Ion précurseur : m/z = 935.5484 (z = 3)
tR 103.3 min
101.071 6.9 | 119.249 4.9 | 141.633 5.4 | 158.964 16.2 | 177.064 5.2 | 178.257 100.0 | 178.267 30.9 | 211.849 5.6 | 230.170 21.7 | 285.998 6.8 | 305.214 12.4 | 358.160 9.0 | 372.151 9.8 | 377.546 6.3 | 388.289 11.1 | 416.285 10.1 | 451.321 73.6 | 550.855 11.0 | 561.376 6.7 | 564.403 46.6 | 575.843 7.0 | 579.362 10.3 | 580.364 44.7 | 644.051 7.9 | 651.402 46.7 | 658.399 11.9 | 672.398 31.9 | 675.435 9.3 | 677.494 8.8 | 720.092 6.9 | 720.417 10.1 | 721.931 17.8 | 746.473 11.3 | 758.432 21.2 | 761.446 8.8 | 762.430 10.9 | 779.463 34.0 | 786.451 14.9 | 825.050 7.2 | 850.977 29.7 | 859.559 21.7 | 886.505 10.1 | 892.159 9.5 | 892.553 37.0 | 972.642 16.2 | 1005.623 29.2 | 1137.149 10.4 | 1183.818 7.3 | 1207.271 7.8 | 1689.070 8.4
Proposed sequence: [TMTpro]-KLEALLQGGEVEEVILQAEK[TMTpro]
Probability correct: 0.90
Competing matches: K[TMTpro]LEALLQGGEVEEVILQAEK[TMTpro] (prob. 0.05)
Same sequence; the site is what is uncertain.
Modified residues: a TMTpro tag on the N-terminus and a TMTpro tag on K20
Formula: C113[13C]14H216N26[15N]4O39
Error: +1.5 ppm
Source protein: NADH dehydrogenase [ubiquinone] 1 alpha subcomplex subunit 5 (Ndufa5, Q9CPP6)
Taxon: Mus musculus
Precursor neutral mass: 2803.623 Da
Order not shown by the fragments: K1-E3, G9-E10
Marked peaks under the best match: 101.071 imm(Q), 305.214 tag ion, 358.160 int. EVE, 372.151 int. QGGE, 451.321 y1, 550.855 b7(2+), 579.362 b8(2+), 580.364 y2, 651.402 y3, 672.398 b10(2+), 675.435 b3, 721.931 b11(2+), 746.473 b4, 761.446 y4-H2O, 762.430 y4-NH3, 779.463 y4, 786.451 b12(2+), 850.977 b13(2+), 859.559 b5, 892.553 y5, 972.642 b6, 1005.623 y6

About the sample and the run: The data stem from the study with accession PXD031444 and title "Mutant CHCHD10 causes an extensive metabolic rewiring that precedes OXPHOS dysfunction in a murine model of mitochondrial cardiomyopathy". Sampled organism(s): Mus musculus. The sample: material: heart. The digestion used trypsin. The spectra come from Orbitrap Fusion Lumos, and fragmentation was by HCD.